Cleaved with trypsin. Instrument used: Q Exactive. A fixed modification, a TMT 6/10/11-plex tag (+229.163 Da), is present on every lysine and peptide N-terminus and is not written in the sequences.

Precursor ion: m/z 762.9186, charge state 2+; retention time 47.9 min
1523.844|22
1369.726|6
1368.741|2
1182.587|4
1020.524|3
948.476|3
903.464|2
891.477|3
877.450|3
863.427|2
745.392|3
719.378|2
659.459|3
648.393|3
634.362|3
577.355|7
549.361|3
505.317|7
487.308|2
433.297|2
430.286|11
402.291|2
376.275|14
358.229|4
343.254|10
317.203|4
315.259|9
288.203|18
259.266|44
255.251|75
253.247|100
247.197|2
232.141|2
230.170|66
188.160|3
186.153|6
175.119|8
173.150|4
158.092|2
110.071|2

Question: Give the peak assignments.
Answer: 376.275 y1+ +K | 505.317 y2+ +E | 634.362 y3+ +E | 877.450 y5+ +DQ | 948.476 y6+ +A | 1182.587 y8+ +SF | 343.254 b1+ +L | 430.286 b2+ +S | 577.355 b3+ +F | 648.393 b4+ +A | 891.477 b6+ +DQ | 1020.524 b7+ +E | 487.308 y2-H2O+ | 745.392 y4-NH3+ | 315.259 a1+ | 402.291 a2+ | 549.361 a3+ | 230.170 intact tag

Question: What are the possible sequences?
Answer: LSFADQEEK
Confidence: high

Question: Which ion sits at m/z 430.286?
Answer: It is b2+ at m/z 430.286: the first 2 residues (LS), charge 1+.